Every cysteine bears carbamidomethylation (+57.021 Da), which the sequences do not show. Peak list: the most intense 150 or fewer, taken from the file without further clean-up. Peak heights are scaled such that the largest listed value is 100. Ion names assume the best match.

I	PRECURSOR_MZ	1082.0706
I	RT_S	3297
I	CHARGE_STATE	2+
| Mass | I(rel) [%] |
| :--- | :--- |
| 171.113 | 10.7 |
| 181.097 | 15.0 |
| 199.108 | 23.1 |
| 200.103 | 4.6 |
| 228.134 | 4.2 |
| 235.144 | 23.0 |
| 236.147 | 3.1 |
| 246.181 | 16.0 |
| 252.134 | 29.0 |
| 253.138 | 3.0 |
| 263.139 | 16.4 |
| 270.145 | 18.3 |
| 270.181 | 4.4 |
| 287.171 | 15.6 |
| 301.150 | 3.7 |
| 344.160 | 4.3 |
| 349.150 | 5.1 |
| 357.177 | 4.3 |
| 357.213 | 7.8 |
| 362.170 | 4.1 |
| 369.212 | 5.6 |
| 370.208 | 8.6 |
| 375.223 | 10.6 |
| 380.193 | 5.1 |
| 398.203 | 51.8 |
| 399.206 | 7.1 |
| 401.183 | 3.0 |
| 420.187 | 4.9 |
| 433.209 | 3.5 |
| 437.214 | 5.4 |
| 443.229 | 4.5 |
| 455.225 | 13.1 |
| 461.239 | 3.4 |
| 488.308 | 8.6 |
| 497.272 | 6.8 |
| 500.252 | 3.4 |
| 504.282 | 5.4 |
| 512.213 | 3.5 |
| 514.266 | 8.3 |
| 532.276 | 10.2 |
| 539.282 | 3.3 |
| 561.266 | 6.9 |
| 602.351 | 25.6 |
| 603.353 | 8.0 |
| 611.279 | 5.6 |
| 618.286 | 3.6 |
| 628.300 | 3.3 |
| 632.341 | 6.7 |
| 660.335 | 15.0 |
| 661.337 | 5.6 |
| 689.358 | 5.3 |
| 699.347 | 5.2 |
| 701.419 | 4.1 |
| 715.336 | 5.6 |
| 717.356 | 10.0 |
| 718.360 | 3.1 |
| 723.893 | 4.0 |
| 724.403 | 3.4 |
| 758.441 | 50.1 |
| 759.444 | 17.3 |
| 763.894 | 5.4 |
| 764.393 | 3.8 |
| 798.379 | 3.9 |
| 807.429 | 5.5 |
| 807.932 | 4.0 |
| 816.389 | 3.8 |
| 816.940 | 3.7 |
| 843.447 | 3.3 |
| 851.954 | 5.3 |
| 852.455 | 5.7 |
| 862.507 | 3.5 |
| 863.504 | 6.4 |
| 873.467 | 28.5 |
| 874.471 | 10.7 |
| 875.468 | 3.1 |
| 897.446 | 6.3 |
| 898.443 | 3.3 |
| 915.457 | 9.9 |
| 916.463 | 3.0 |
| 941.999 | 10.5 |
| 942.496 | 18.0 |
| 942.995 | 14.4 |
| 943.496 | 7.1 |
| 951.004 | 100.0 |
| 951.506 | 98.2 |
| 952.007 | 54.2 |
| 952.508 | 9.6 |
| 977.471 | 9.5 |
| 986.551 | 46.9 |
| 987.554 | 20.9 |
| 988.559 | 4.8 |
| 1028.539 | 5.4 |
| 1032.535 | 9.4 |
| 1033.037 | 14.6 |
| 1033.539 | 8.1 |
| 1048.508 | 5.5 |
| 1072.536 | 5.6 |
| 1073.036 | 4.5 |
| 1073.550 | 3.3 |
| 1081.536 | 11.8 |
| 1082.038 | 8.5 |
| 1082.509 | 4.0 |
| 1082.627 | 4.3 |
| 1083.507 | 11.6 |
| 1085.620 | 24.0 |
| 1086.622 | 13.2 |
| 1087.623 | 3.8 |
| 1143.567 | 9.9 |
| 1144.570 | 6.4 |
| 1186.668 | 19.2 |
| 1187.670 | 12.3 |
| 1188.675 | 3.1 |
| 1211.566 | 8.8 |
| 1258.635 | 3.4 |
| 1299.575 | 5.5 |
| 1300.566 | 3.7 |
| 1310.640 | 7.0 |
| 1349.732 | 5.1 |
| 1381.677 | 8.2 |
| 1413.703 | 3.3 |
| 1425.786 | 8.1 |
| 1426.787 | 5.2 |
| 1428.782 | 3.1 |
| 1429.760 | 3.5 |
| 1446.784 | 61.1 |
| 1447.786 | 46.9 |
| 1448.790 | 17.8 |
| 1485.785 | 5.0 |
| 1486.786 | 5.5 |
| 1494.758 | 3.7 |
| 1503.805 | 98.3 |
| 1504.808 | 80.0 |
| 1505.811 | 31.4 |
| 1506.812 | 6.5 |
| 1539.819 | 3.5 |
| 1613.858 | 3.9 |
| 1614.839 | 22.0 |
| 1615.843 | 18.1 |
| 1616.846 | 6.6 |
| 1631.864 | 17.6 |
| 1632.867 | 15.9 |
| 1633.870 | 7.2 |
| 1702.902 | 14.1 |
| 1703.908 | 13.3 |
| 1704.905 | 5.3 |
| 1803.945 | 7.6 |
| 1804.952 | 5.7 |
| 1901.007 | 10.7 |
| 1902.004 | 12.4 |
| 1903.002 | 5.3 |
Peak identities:
171.113 int PT-CO
181.097 int PT-H2O
199.108 int PT
200.103 int AQ
228.134 int NL
235.144 a2
236.147 a2 iso1
246.181 y2
252.134 int PTA-H2O
253.138 int PTA-H2O iso1
263.139 b2
270.145 int PTA
301.150 int TAQ
344.160 int YPT-H2O
357.177 int NLE
357.213 y3-H2O
362.170 int YPT
375.223 y3
398.203 int PTAQ
399.206 int PTAQ iso1
433.209 int YPTA
443.229 b4-H2O
455.225 int PTAQG
461.239 b4
488.308 y4
504.282 a5
514.266 b5-H2O
532.276 b5
602.351 y5
603.353 y5 iso1
632.341 a6
660.335 b6
661.337 b6 iso1
689.358 a7
699.347 b7-H2O
701.419 y6
717.356 b7
718.360 b7 iso1
723.893 y13²⁺
758.441 y7
759.444 y7 iso1
807.429 y15-H2O²⁺
807.932 y15-H2O²⁺ iso1
843.447 y16-NH3²⁺
851.954 y16²⁺
852.455 y16²⁺ iso1
873.467 y8
874.471 y8 iso1
875.468 y8 iso2
941.999 y18-H2O²⁺
942.496 y18-NH3²⁺
942.995 y18-NH3²⁺ iso1
943.496 y18-NH3²⁺ iso2
951.004 y18²⁺
951.506 y18²⁺ iso1
952.007 y18²⁺ iso2
952.508 y18²⁺ iso3
977.471 b9
986.551 y9
987.554 y9 iso1
988.559 y9 iso2
1032.535 y19²⁺
1033.037 y19²⁺ iso1
1033.539 y19²⁺ iso2
1085.620 y10
1086.622 y10 iso1
1087.623 y10 iso2
1186.668 y11
1187.670 y11 iso1
1188.675 y11 iso2
1349.732 y12
1428.782 y13-H2O
1429.760 y13-NH3
1446.784 y13
1447.786 y13 iso1
1448.790 y13 iso2
1485.785 y14-H2O
1486.786 y14-NH3
1503.805 y14
1504.808 y14 iso1
1505.811 y14 iso2
1506.812 y14 iso3
1613.858 y15-H2O
1614.839 y15-NH3
1615.843 y15-NH3 iso1
1616.846 y15-NH3 iso2
1631.864 y15
1632.867 y15 iso1
1633.870 y15 iso2
1702.902 y16
1703.908 y16 iso1
1704.905 y16 iso2
1803.945 y17
1804.952 y17 iso1
1901.007 y18
1902.004 y18 iso1
1903.002 y18 iso2
Call: VYPTAQGPYTVLDGVNLEVK
Chance of being right: 99%
Modified residues: none
Calculated monoisotopic mass: 2162.1259 Da
Error: +0.3 ppm
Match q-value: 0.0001
Taxon: Synechocystis sp.
Measured neutral mass: 2162.127 Da

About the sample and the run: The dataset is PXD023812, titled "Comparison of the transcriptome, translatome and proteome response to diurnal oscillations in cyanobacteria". Origin (species): Synechocystis sp. PCC 6803 substr. GT-I. Sample details: strain: PCC 6803 substrain GT-I; material: cells; medium: BG-11; setting: turbidostat photobioreactor, artificial day-night light regime, 7% CO2. Protein digestion was performed with trypsin. MS/MS on Q Exactive HF, fragmentation by HCD.